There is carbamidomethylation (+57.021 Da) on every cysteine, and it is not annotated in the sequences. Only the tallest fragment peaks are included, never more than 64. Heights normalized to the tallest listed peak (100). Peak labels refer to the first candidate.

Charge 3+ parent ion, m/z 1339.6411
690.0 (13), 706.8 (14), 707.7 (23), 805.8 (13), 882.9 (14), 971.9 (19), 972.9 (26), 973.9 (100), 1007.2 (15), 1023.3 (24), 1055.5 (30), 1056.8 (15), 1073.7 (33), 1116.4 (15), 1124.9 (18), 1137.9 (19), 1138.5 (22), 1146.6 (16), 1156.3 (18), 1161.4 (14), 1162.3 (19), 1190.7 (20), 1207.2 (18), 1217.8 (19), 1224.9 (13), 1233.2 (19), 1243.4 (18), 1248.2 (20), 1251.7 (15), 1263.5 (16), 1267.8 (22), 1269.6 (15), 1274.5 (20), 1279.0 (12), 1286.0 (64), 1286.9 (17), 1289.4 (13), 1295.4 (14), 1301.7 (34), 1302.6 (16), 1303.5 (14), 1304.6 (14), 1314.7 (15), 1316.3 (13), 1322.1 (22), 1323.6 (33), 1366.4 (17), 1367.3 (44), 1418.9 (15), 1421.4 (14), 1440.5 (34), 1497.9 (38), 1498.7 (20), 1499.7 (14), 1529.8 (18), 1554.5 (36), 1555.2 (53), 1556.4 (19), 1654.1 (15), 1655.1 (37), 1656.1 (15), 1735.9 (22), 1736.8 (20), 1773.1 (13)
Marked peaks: 1124.9 y19++, 1217.8 y21++ +GE, 1323.6 y23++ +PD, 1367.3 y24++ +S, 1440.5 y25++ +F, 1497.9 y26++ +D, 1555.2 y27++ +L, 1655.1 y29++ +SI, 1301.7 y35+++, 1146.6 b23-H2O++, 882.9 y14++ or y23+++
Peptide call: DGTSNAYSILDFSPDGELLASVGKEPDYN[+0.9840]LTIWNWK
Match confidence: possible
Other possibilities: DGTSNAYSILDFSPDGELLASVGKEPDYNLTIWN[+0.9840]WK [unlikely]; DGTSN[+0.9840]AYSILDFSPDGELLASVGKEPDYNLTIWNWK [unlikely]
The doubt is over which residue is modified.
Measured neutral mass: 4015.901 Da

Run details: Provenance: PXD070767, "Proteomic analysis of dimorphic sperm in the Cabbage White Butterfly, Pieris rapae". Derived from Pieris rapae rapae. Sperm from ejaculatory duct separated by panning in PBS with protease inhibitor, pelleted; tryptic peptides on 50 cm PepMap C18, 240 min gradient, Orbitrap Fusion Lumos DDA positive mode, CID MS2; label-free quantification in Proteome Discoverer 2.4. Sample conditions: health: wild-caught adult male. For digestion, trypsin was used. Spectra from Orbitrap Fusion Lumos, fragmentation method CID. Fragment m/z values are accurate only to about 0.5.